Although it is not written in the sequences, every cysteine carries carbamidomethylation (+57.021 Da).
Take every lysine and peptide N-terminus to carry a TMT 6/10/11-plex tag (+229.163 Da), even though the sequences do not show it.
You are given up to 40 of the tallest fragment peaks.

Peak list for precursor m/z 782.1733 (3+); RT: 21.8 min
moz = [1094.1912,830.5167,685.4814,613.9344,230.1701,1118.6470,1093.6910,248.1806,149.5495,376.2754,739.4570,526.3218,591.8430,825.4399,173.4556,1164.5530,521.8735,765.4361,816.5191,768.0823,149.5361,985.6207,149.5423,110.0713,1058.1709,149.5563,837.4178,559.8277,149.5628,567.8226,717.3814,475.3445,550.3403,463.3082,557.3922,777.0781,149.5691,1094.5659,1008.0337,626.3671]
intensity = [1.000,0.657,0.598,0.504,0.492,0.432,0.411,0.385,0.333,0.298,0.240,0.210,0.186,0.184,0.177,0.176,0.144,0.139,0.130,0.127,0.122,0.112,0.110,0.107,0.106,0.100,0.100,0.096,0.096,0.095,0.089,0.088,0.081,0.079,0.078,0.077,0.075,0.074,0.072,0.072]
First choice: KTSEVDLAKPLVK - firm, 99%
Chemical formula: C96[13C]16H194N20[15N]4O28
Calculated monoisotopic mass: 2343.4913 Da
Share of listed intensity explained: 39%
Cleavages seen: 6 of 12
Source protein: Programmed cell death 6-interacting protein (PDCD6IP, Q8WUM4)
Precursor neutral mass: 2343.498 Da
Explained peaks: y1 = 376.2754, y2 = 475.3445, y4 = 685.4814, y5^2 = 521.8735, y6^2 = 557.3922, y7^2 = 613.9344, b6 = 1118.6470, b6^2 = 559.8277, b9^2 = 830.5167, intact tag = 230.1701

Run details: The analysed material came from Homo sapiens. Experimental condition: material: sperm from semen; clinical group: normal. Protein digestion was performed with trypsin. Spectra were recorded on Orbitrap Fusion using HCD fragmentation.